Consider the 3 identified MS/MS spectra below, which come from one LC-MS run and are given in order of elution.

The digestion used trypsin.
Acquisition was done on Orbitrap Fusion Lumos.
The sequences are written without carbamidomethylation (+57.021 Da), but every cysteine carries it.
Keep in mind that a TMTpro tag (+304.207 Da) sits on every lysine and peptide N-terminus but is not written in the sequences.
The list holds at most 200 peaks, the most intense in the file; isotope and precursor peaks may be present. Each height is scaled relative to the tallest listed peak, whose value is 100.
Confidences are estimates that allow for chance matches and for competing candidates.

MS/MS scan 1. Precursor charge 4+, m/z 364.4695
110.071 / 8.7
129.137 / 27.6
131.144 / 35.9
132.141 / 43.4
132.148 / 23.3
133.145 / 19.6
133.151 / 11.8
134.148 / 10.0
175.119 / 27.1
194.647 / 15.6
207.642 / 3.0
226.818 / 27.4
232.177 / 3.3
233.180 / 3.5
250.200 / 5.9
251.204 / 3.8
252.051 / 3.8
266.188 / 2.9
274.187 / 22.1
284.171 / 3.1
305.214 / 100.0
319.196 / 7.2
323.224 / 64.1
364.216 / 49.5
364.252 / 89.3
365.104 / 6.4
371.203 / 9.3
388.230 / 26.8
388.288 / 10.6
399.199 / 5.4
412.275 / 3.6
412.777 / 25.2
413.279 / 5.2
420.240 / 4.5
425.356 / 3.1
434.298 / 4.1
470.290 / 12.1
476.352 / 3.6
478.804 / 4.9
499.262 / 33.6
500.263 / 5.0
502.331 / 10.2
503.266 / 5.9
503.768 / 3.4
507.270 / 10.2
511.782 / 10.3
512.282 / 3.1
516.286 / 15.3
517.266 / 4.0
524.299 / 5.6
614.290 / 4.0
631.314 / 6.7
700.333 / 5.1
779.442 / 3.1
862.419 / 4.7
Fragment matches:
y1 +R: 175.12
y2 +V: 274.19
y3 +N: 388.23
y4 +Q: 516.29
y5 +D: 631.31
b2²⁺ +KS: 412.78
b3²⁺ +D: 470.29
y3-NH3: 371.20
y4-NH3: 499.26
y5-NH3: 614.29
y6-H2O: 700.33
whole tag: 305.21
tag reporter: 129.14
tag reporter: 131.14
tag reporter: 132.14
tag reporter: 132.15
tag reporter: 133.15
tag reporter: 133.15
tag reporter: 134.15
b2²⁺+i: 413.28
y4-NH3+i: 500.26
Peptide: KSDQNVR, probability 99%
Monoisotopic mass: 1453.8498 Da | Cleavages seen: 5 of 6 | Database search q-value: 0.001

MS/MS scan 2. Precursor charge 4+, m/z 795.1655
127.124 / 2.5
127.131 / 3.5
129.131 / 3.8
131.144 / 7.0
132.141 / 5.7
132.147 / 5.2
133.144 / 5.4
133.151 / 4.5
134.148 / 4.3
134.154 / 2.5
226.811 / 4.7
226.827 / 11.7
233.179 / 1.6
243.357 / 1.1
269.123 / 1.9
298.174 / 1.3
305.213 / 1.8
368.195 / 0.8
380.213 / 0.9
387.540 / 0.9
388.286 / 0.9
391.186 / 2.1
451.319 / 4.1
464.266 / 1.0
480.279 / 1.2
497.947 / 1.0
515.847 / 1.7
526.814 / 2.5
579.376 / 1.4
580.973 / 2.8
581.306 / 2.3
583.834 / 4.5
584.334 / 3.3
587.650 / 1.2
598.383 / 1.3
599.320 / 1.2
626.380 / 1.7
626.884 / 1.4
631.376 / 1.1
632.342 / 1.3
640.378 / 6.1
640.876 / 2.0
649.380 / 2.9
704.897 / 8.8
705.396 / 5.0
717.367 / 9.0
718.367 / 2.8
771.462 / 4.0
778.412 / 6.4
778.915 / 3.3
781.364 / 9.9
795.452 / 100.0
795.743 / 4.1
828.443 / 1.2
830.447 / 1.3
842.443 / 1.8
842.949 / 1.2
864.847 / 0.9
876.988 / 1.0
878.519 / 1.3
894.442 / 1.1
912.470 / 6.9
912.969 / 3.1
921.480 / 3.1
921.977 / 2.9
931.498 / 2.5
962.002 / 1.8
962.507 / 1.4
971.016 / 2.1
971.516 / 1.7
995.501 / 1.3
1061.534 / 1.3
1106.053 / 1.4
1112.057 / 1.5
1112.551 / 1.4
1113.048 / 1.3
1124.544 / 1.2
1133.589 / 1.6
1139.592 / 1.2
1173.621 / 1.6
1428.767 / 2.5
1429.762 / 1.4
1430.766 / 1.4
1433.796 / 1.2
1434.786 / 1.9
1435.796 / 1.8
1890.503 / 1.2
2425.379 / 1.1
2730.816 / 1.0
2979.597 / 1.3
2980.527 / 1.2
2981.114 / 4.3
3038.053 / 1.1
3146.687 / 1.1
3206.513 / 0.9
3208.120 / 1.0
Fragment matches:
y6: 781.36
y6²⁺: 391.19
y7 +L: 894.44
y8 +T: 995.50
y9 +E: 1124.54
b4²⁺: 526.81
b5²⁺ +N: 583.83
b6²⁺ +I: 640.38
b7²⁺ +E: 704.90
b8²⁺ +M(ox): 778.41
b9²⁺ +Q: 842.44
b11²⁺ +GT: 921.48
b12²⁺ +V: 971.02
y6-CH4SO: 717.37
y7-CH4SO: 830.45
y8-CH4SO: 931.50
y10-CH4SO: 1173.62
y13-CH4SO: 1430.77
b6-H2O²⁺: 631.38
b11-H2O²⁺: 912.47
b12-H2O²⁺: 962.00
b15-H2O²⁺: 1133.59
whole tag: 305.21
tag reporter: 127.12
tag reporter: 127.13
tag reporter: 129.13
tag reporter: 131.14
tag reporter: 132.14
tag reporter: 132.15
tag reporter: 133.14
tag reporter: 133.15
tag reporter: 134.15
tag reporter: 134.15
b5²⁺+i: 584.33
b6²⁺+i: 640.88
b7²⁺+i: 705.40
y6-CH4SO+i: 718.37
b8²⁺+i: 778.92
b9²⁺+i: 842.95
b11-H2O²⁺+i: 912.97
b11²⁺+i: 921.98
b12-H2O²⁺+i: 962.51
b12²⁺+i: 971.52
Peptide: AKEDNIEM(ox)QGTVLETLPNTM(ox)FR, probability 99%
Monoisotopic mass: 3176.6343 Da | Cleavages seen: 12 of 21 | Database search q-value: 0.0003

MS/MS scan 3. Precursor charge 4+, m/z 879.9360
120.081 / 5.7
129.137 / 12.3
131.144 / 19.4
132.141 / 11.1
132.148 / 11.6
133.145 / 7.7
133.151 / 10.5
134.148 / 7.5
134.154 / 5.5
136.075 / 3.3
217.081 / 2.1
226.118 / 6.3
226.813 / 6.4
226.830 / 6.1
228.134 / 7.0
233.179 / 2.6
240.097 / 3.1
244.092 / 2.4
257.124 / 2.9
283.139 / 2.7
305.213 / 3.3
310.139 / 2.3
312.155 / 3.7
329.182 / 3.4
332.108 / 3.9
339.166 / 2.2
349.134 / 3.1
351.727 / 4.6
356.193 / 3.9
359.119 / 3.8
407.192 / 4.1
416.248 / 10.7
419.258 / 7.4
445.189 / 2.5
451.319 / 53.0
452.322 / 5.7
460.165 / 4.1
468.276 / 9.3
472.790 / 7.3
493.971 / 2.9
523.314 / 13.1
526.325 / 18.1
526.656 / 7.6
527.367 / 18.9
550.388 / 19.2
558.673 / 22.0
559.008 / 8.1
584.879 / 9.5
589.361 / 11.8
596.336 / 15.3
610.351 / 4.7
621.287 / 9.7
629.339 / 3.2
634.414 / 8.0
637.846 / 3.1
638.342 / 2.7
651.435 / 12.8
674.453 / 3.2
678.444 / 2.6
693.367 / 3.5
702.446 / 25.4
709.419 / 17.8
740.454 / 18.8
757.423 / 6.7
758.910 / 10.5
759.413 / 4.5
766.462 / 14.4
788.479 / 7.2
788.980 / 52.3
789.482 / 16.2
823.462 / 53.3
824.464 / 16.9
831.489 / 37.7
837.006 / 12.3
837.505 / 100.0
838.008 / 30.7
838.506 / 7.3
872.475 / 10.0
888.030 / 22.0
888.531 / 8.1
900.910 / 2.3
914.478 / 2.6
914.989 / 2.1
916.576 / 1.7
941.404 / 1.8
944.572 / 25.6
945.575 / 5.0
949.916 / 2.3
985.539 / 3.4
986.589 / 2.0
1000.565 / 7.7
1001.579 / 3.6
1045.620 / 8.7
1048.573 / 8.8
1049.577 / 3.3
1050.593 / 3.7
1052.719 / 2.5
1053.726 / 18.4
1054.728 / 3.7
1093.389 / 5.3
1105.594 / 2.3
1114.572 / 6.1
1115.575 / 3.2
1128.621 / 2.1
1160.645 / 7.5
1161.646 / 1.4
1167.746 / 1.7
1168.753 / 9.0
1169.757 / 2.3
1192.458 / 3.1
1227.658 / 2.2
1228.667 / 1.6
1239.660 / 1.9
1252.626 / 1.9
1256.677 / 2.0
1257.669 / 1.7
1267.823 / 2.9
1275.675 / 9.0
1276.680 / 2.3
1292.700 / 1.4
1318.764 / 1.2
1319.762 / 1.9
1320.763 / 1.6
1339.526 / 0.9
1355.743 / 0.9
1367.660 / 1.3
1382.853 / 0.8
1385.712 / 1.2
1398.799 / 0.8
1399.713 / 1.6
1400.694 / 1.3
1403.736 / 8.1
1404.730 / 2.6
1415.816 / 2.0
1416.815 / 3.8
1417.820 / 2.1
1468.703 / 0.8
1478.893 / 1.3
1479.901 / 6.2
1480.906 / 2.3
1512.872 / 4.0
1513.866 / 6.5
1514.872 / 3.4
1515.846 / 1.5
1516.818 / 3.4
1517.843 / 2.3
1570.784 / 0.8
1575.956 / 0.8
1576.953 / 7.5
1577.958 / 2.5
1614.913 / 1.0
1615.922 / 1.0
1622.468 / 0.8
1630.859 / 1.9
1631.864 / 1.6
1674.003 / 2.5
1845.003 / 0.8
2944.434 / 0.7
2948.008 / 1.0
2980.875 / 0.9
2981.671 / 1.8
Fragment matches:
y1 +K: 451.32
y2 +V: 550.39
y3 +T: 651.44
y4 +D: 766.46
y5 +A: 837.51
y5²⁺: 419.26
y6 +Y: 1000.57
y7 +Q: 1128.62
y8 +Q: 1256.68
y9 +V: 1355.74
b1 +Y: 468.28
b2 +Q: 596.34
b3 +L: 709.42
b4 +N: 823.46
b6 +PQ: 1048.57
b7 +G: 1105.59
b8 +M(ox): 1252.63
b9 +D: 1367.66
b10 +T: 1468.70
y3-NH3: 634.41
y8-NH3: 1239.66
int. PQG: 283.14
int. QLN: 356.19
imm F: 120.08
imm Y: 136.08
whole tag: 305.21
tag reporter: 129.14
tag reporter: 131.14
tag reporter: 132.14
tag reporter: 132.15
tag reporter: 133.15
tag reporter: 133.15
tag reporter: 134.15
tag reporter: 134.15
y1+i: 452.32
b4+i: 824.46
y5+i: 838.51
b6+i: 1049.58
Peptide: YQLNPQGM(ox)DTSNMDVFVQQYADTVK, probability 90%; alternatively YQLNPQGMDTSNM(ox)DVFVQQYADTVK, probability 10%
Monoisotopic mass: 3515.7198 Da | Cleavages seen: 18 of 24 | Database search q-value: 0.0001
Another precursor seems to contribute: GTFFLDEIGDTSPQM(ox)QVK (3+), giving b3 610.35, y3 678.44, b4 757.42, y6 1050.59, b7 1114.57, b8 1227.66, b10 1399.71